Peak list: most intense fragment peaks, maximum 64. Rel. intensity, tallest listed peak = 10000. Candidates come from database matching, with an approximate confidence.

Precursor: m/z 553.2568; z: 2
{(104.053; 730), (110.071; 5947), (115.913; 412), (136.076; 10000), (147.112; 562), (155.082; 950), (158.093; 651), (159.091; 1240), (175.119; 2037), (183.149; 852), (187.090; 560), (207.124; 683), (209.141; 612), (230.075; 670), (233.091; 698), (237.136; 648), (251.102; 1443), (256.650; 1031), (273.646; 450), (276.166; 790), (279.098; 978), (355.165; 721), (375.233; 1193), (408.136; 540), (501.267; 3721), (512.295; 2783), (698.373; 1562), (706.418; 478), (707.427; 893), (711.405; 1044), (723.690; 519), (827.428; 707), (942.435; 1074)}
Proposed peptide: YDEWHVTR
Posterior probability: 0.99
Matched intensity: 70% | Cleavages seen: 7 of 7 | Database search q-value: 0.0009 | Measured neutral mass: 1104.499 Da | Peptide ends: one end was not made by the enzyme | Order not shown by the fragments: none
Annotation:
110.071 imm(H)
136.076 imm(Y)
158.093 y1-NH3
159.091 imm(W)
175.119 y1
209.141 internal HV-CO
237.136 internal HV
251.102 a2
256.650 y4^2
276.166 y2
279.098 b2
375.233 y3
408.136 b3
512.295 y4
698.373 y5
827.428 y6
942.435 y7

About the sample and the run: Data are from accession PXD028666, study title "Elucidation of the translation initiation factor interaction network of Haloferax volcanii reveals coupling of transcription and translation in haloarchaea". The biological source of the sample is Haloferax volcanii. Conditions of this sample: material: cytoplasmic extract, nickel affinity eluate; extract: His6-tag co-affinity isolation, tryptic digest. Proteolytic enzyme: trypsin. Spectra from LTQ Orbitrap Velos, fragmentation method HCD.